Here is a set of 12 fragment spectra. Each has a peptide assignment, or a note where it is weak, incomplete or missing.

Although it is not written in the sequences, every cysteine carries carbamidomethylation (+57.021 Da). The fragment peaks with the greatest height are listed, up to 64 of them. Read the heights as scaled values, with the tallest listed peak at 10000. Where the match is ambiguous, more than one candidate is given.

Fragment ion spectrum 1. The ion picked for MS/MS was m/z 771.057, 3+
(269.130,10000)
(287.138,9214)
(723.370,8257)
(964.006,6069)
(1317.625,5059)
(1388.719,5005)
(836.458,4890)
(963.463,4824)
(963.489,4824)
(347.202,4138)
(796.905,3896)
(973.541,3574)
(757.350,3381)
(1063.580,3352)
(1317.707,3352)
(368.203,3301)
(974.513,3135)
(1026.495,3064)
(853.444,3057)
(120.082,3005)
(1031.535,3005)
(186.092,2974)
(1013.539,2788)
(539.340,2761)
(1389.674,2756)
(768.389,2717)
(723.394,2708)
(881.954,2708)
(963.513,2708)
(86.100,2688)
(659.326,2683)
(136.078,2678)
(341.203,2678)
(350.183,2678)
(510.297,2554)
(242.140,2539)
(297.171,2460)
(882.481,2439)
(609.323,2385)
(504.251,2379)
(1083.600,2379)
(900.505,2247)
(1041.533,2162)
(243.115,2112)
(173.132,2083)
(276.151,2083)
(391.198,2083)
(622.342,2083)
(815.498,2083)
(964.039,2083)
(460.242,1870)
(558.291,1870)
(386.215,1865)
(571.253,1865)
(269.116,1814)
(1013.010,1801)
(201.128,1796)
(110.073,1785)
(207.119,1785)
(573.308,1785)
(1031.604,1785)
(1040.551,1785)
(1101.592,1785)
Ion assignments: {"b3-H2O": 269.130, "b3": 287.138, "y6": 723.370, "y11": 1317.625, "y7": 836.458, "y17++": 963.463, "y15++": 853.444, "F immonium": 120.082, "y13++": 768.389, "y16++": 881.954, "y11++": 659.326, "Y immonium": 136.078, "y2": 276.151, "int YGLG": 391.198, "y18++": 1013.010, "H immonium": 110.073}
Assignment: ANTVYGLGFASEQHLTQFAEK
Match probability: 0.90
Other possibilities: n/a
Elemental formula: C104H155N27O33 | Intensity explained: 35% | From protein: Homer protein homolog 3 (HOMER3, Q9NSC5) | Measured neutral mass: 2310.149 Da | Order not shown by the fragments: A1-T3, L7-G8, F9-A10, S11-H14, T16-A19, E20-K21

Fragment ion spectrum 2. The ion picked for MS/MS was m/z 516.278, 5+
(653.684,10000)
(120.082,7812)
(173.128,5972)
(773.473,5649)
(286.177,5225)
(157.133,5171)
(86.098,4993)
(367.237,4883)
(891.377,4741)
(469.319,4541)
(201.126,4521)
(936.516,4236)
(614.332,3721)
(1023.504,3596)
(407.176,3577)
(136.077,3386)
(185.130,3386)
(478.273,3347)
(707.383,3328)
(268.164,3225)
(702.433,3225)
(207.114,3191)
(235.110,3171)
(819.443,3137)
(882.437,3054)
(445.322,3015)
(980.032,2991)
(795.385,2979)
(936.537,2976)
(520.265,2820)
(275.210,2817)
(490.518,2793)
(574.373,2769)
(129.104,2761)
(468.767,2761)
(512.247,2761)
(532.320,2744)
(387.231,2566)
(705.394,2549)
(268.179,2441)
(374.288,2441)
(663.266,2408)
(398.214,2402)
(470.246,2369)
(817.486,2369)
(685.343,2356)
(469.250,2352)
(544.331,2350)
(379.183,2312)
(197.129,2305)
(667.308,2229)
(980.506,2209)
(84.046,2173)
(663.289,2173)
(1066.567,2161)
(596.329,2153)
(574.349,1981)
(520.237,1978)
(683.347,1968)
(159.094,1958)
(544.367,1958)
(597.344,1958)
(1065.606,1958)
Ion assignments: {"y17+++": 653.684, "F immonium": 120.082, "b3": 286.177, "a2": 157.133, "L/I immonium": 86.098, "b4-H2O": 367.237, "y8": 936.516, "y18++": 1023.504, "Y immonium": 136.077, "b2": 185.130, "b3-H2O": 268.164, "y4": 445.322, "y2": 275.210, "y1-H2O": 129.104, "y8++": 468.767, "b5": 532.320, "y7++": 387.231, "E-H2O immonium": 84.046, "y5": 574.349}
Assignment: AITVFSPDGHLFQVEYAQEAVKK
Match probability: 0.90
Other possibilities: n/a
Elemental formula: C119H181N29O35 | Intensity explained: 38% | Measured neutral mass: 2576.354 Da | Order not shown by the fragments: A1-I2, V4-F5, P7-E15, A17-Q18, A20-V21

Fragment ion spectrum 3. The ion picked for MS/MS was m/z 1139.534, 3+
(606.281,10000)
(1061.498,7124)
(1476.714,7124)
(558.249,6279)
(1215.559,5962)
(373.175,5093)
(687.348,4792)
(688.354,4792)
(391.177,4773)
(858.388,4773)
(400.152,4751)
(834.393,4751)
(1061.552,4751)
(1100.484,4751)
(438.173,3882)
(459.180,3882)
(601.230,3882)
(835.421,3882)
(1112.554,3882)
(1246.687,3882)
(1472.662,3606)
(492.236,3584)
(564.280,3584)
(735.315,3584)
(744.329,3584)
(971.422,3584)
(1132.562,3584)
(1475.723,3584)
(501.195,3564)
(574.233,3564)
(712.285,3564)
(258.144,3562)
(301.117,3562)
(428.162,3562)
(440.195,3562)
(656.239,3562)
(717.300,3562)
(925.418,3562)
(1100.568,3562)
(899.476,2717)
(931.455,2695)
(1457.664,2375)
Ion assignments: {"y5": 606.281, "y9": 1061.498, "y21++": 1215.559, "y3-H2O": 373.175, "y3": 391.177, "b8": 858.388, "y7": 834.393, "b10": 1100.484, "y4": 492.236, "y6": 735.315, "b7": 744.329, "y10": 1132.562, "int EQNE": 501.195, "b5": 574.233, "y2-H2O": 258.144, "int GNE": 301.117, "b4-NH3": 428.162, "y6-H2O": 717.300, "y13-H2O": 1457.664}
Assignment: QMGQEIGNELDEQNEIIDDLANLVENTDEK
Match probability: 0.90
Other possibilities: n/a
Elemental formula: C140H226N38O59S | Intensity explained: 48% | From protein: Syntaxin-8 (STX8, Q9UNK0) | Measured neutral mass: 3415.580 Da | Order not shown by the fragments: Q1-E5, I6-G7, D11-L20, N22-L23, D28-K30

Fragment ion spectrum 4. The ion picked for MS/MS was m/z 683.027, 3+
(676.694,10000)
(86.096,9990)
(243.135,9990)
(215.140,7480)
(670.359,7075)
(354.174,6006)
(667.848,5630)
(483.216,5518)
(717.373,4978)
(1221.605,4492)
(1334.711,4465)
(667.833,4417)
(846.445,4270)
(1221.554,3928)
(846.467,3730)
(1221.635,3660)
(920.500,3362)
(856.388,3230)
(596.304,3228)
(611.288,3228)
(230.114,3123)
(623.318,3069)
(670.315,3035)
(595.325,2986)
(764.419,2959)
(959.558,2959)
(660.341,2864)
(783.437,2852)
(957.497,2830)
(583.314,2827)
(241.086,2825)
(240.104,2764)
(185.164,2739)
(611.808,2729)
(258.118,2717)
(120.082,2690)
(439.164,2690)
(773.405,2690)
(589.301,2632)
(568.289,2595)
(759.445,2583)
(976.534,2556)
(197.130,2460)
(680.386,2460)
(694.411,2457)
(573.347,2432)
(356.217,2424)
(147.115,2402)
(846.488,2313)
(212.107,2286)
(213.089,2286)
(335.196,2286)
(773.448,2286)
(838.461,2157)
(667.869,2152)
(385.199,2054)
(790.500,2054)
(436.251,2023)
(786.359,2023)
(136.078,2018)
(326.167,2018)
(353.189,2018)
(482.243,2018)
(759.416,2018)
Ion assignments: {"precursor-H2O+++": 676.694, "L/I immonium": 86.096, "y6": 670.359, "b3-NH3": 354.174, "b4-NH3": 483.216, "y13++": 717.373, "y12++": 667.833, "y11": 1221.554, "y8": 920.500, "b5-NH3": 596.304, "y11++": 611.288, "a2": 230.114, "b11-H2O++": 623.318, "b5-H2O": 595.325, "y7": 783.437, "y5": 583.314, "b2-NH3": 241.086, "b2-H2O": 240.104, "F immonium": 120.082, "int GDEH": 439.164, "y1": 147.115, "y3": 335.196, "y4": 436.251, "b3-H2O": 353.189}
Assignment: QELEIVIGDEHISFTTSK at M+1
Match probability: 0.65
Other possibilities: EELEIVIGDEHISFTTSK (0.25)
Measured neutral mass: 2046.059 Da (M+1 peak)

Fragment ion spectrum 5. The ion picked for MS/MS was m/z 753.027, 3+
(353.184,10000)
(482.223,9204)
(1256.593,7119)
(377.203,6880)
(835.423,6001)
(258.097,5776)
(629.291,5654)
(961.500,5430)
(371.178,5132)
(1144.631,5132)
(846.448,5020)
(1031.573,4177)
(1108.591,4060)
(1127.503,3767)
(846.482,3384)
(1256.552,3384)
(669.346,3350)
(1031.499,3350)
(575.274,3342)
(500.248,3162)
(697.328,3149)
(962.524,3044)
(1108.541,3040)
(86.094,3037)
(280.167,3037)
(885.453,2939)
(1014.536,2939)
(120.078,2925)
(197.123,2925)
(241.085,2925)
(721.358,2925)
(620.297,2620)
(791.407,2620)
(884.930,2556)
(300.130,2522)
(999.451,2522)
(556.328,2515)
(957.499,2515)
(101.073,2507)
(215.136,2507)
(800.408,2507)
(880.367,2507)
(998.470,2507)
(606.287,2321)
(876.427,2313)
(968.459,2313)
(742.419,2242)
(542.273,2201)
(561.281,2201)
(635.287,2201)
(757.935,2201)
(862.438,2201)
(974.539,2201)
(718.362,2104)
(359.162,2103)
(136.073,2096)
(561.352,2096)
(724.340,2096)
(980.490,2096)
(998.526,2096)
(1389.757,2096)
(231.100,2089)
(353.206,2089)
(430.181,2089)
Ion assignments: {"b3": 353.184, "b4": 482.223, "y3": 377.203, "b5": 629.291, "y9": 1127.503, "y10": 1256.552, "L/I immonium": 86.094, "F immonium": 120.078, "y6": 721.358, "Q immonium": 101.073, "y8": 998.470, "Y immonium": 136.073}
Assignment: [Gln->pyro-Glu]-QLQEFSTAIEEYNCALTEK
Match probability: 0.90
Other possibilities: n/a
Elemental formula: C98H149N23O36S | Intensity explained: 26% | From protein: Centromere/kinetochore protein zw10 homolog (ZW10, O43264) | Measured neutral mass: 2256.059 Da | Order not shown by the fragments: Q1-Q3, S6-I9, Y12-N13, C14-L16, T17-K19

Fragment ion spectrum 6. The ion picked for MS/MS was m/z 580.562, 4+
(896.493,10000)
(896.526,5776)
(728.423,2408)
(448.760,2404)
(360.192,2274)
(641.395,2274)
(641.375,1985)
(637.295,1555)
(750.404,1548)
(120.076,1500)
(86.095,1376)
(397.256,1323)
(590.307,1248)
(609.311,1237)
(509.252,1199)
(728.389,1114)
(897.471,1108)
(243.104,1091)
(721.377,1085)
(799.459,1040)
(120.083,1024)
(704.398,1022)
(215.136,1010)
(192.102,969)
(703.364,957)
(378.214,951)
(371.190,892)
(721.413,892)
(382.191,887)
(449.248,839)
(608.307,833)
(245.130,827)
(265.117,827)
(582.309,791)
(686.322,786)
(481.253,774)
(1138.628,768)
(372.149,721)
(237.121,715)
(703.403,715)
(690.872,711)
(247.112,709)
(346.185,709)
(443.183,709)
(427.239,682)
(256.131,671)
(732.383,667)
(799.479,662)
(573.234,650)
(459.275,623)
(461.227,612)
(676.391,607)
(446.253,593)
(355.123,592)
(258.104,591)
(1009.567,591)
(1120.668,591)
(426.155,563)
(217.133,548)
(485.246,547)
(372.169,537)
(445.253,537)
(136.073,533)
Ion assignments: {"y8": 896.493, "y6": 728.423, "y8++": 448.760, "b3-H2O": 360.192, "y5": 641.375, "L/I immonium": 86.095, "y3": 397.256, "b5-H2O": 590.307, "b4": 509.252, "y16-NH3++": 897.471, "y7": 799.459, "F immonium": 120.083, "int QEI": 371.190, "b5": 608.307, "int IM": 245.130, "b2": 265.117, "y10": 1138.628, "int NQE": 372.149, "a2": 237.121, "y12++": 690.872, "b2-H2O": 247.112, "int PAS": 256.131, "y9": 1009.567}
Assignment: YTIMVLFANQEIPASPFHIK
Match probability: 0.99
Other possibilities: n/a
Elemental formula: C110H167N25O28S | Intensity explained: 48% | From protein: Filamin-C (FLNC, Q14315) | Measured neutral mass: 2318.219 Da | Order not shown by the fragments: Y1-T2, I3-M4, L6-A8, N9-Q10, P16-F17, H18-K20

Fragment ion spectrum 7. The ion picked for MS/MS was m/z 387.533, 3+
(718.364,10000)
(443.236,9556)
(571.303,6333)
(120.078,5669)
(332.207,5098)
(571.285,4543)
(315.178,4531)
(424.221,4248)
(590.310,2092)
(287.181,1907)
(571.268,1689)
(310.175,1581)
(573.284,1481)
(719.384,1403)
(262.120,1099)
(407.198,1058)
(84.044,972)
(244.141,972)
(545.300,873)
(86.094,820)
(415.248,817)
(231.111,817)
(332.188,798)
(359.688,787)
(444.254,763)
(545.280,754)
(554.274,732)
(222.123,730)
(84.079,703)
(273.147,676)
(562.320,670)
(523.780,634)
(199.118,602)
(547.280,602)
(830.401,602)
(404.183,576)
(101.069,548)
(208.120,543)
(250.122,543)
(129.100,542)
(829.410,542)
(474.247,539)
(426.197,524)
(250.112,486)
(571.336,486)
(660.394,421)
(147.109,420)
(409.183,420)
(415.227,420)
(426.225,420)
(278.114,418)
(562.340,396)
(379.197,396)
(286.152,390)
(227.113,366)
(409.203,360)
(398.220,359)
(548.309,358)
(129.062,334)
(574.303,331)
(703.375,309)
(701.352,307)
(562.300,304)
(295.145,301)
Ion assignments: {"y5": 718.364, "b4": 443.236, "F immonium": 120.078, "y4": 571.285, "b3": 315.178, "y3": 424.221, "b5": 590.310, "a3": 287.181, "y2": 310.175, "b5-NH3": 573.284, "int FN": 262.120, "y3-NH3": 407.198, "Q-NH3 immonium": 84.044, "b2": 244.141, "y5++": 359.688, "b4++": 222.123, "int NY": 278.114, "y4++": 286.152, "b2-NH3": 227.113, "int FF": 295.145}
Assignment: RSAQFFNYK
Match probability: 0.99
Other possibilities: n/a
Elemental formula: C54H77N15O14 | Intensity explained: 59% | From protein: Procollagen-lysine,2-oxoglutarate 5-dioxygenase 1 (PLOD1, Q02809) | Measured neutral mass: 1159.577 Da | Order not shown by the fragments: R1-S2, Y8-K9

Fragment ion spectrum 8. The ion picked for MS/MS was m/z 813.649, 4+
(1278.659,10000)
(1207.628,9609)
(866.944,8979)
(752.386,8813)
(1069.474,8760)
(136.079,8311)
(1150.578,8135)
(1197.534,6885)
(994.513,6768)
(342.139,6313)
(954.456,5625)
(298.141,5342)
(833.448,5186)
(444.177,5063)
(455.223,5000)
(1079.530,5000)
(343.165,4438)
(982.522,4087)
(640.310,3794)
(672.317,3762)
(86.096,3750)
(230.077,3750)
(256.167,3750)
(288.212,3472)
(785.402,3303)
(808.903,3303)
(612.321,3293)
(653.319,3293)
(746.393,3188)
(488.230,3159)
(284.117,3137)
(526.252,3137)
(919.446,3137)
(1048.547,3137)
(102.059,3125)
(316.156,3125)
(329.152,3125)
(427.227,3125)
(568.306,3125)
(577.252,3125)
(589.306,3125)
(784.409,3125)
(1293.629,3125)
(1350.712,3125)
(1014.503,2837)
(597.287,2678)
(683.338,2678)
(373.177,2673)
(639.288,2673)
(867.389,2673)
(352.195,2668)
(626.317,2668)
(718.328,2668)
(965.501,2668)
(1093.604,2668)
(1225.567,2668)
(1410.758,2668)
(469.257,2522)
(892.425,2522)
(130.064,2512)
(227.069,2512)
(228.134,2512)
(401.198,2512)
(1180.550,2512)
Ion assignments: {"y12": 1278.659, "y11": 1207.628, "y16++": 866.944, "y6": 752.386, "Y immonium": 136.079, "y10": 1150.578, "y8": 994.513, "b4": 444.177, "int DVQ": 343.165, "L/I immonium": 86.096, "b2": 230.077, "int PEDIA": 526.252, "y19++": 1048.547, "b3": 329.152, "y5": 589.306, "y22-H2O++": 1225.567}
Assignment: NDVDVQIDQESYLPEDIAGGVEIYNGDRK
Match probability: 0.90
Other possibilities: n/a
Elemental formula: C139H215N37O53 | Intensity explained: 36% | From protein: V-type proton ATPase subunit E 1 (ATP6V1E1, P36543) | Measured neutral mass: 3250.567 Da | Order not shown by the fragments: N1-D2, V5-E10, S11-L13, P14-I17, G20-V21, E22-I23, N25-K29

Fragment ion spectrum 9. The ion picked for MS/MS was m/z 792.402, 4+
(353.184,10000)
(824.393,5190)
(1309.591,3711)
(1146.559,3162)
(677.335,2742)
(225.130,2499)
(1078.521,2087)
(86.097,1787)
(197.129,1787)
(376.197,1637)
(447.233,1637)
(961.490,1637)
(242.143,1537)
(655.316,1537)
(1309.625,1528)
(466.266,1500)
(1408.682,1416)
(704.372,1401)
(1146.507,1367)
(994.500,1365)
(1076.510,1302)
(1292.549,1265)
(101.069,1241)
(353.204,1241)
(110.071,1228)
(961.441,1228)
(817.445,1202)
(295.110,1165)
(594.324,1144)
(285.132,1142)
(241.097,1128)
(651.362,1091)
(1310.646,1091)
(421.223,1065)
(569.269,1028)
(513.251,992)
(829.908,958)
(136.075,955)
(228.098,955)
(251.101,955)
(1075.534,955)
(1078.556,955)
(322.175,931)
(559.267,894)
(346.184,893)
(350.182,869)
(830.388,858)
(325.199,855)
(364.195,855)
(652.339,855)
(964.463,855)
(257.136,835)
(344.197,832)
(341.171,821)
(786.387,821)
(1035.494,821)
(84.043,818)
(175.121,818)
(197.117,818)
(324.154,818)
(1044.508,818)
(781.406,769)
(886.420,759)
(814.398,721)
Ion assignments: {"b3": 353.184, "y8": 824.393, "y12": 1309.591, "y7": 677.335, "L/I immonium": 86.097, "a2": 197.129, "y4": 376.197, "y5": 447.233, "b4": 466.266, "y13": 1408.682, "y11": 1146.507, "y12-NH3": 1292.549, "H immonium": 110.071, "y9": 961.441, "b5": 594.324, "Y immonium": 136.075, "y20-H2O++": 1035.494, "y1": 175.121, "y20++": 1044.508, "y16++": 886.420}
Assignment: [Gln->pyro-Glu]-QLQLQGGSGLNTGSALSYVYANHFTEAGGSR
Match probability: 0.90
Other possibilities: n/a
Elemental formula: C137H208N40O47 | Intensity explained: 45% | From protein: Collagen alpha-3(VI) chain (COL6A3, P12111) | Measured neutral mass: 3165.579 Da | Order not shown by the fragments: Q1-Q3, G6-N11, T12-A15, L16-Y18, A21-N22, T25-E26, G28-S30

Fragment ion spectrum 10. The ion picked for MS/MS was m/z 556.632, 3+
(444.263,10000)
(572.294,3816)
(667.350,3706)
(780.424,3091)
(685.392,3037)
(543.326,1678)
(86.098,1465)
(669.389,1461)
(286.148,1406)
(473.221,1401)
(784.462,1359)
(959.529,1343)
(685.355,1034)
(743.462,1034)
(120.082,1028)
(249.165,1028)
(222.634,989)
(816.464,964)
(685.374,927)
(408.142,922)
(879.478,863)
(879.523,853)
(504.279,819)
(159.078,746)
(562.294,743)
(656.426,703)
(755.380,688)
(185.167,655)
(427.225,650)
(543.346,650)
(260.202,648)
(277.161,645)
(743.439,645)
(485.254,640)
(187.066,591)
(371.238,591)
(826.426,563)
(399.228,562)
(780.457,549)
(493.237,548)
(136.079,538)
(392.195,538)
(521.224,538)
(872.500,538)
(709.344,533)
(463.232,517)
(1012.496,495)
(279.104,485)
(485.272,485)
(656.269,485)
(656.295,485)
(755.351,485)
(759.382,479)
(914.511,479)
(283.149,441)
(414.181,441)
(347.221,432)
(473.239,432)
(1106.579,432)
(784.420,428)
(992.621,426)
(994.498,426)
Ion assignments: {"y4": 444.263, "y5": 543.326, "L/I immonium": 86.098, "b3": 286.148, "y9": 959.529, "F immonium": 120.082, "y4++": 222.634, "a2": 159.078, "b5": 562.294, "y6": 656.426, "y4-NH3": 427.225, "y7": 743.439, "b4": 399.228, "Y immonium": 136.079, "y8": 872.500, "b6": 709.344, "y10": 1106.579}
Assignment: DAVLYFSESLVPTAR
Match probability: 0.99
Other possibilities: n/a
Elemental formula: C76H118N18O24 | Intensity explained: 37% | From protein: Stalled ribosome sensor GCN1 (GCN1, Q92616) | Measured neutral mass: 1666.874 Da | Order not shown by the fragments: D1-V3, P12-R15

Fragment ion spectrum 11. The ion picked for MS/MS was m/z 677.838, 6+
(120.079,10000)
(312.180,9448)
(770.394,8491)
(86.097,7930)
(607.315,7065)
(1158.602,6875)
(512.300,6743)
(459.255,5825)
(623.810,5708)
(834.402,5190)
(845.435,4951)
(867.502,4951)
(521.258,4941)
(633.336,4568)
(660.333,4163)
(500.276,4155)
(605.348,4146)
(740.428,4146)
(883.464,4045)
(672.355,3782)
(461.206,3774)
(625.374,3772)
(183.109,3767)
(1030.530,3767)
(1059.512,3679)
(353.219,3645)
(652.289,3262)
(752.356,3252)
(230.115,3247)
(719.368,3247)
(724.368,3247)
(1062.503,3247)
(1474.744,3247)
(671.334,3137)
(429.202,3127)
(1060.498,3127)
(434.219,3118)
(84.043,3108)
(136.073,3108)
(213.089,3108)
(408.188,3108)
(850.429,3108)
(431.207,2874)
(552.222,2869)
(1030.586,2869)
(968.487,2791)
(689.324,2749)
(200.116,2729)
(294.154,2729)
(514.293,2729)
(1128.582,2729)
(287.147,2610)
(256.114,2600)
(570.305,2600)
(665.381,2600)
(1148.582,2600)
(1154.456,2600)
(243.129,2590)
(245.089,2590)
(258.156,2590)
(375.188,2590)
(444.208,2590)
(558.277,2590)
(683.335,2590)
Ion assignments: {"F immonium": 120.079, "y2": 312.180, "L/I immonium": 86.097, "y9": 1158.602, "y4": 512.300, "y15-NH3++": 834.402, "y5": 625.374, "y8": 1030.530, "b12-NH3++": 671.334, "E-H2O immonium": 84.043, "Y immonium": 136.073, "b6": 689.324}
Assignment: QVFAENKDEIALVLFGTDGTDNPLSGGDQYQNITVHR
Match probability: 0.60
Other possibilities: n/a
Measured neutral mass: 4060.984 Da

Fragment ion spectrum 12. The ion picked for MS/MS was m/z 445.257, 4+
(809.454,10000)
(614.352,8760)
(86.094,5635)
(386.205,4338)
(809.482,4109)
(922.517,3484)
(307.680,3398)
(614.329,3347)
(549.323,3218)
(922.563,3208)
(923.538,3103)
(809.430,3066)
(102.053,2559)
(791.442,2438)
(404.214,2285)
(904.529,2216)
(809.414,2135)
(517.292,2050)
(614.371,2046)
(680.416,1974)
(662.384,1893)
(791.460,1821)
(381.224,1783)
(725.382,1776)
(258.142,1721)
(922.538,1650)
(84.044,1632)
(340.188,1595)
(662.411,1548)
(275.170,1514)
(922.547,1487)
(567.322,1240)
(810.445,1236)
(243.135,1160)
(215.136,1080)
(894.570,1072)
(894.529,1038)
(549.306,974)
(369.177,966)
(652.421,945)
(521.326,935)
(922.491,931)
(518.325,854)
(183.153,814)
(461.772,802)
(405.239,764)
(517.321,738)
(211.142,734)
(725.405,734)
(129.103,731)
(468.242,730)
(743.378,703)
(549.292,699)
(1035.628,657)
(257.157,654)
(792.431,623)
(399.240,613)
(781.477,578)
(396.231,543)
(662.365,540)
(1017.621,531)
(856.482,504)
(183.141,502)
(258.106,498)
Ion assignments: {"b7": 809.454, "y5": 614.352, "L/I immonium": 86.094, "y3-H2O": 386.205, "y5++": 307.680, "a1": 102.053, "b7-H2O": 791.442, "y3": 404.214, "b8-H2O": 904.529, "y4": 517.292, "b6": 680.416, "b3-H2O": 381.224, "y6-H2O": 725.382, "y2-NH3": 258.142, "b8": 922.538, "E-H2O immonium": 84.044, "int LEP": 340.188, "b6-H2O": 662.411, "y2": 275.170, "b5": 567.322, "b2": 243.135, "a2": 215.136, "b5-H2O": 549.306, "a6": 652.421, "b8++": 461.772, "y1-H2O": 129.103, "b9": 1035.628, "b7-NH3": 792.431, "b3": 399.240, "b7-H2O++": 396.231, "b9-H2O": 1017.621, "y7": 856.482}
Assignment: EIRPALELLEPIEQK
Match probability: 0.99
Other possibilities: n/a
Elemental formula: C80H136N20O25 | Intensity explained: 59% | From protein: Rab GDP dissociation inhibitor beta (GDI2, P50395) | Measured neutral mass: 1776.999 Da | Order not shown by the fragments: E1-I2, P4-A5, Q14-K15

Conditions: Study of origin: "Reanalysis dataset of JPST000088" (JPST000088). Organism of origin: Homo sapiens. The enzyme used for digestion was trypsin. Acquisition instrument: TripleTOF 5600.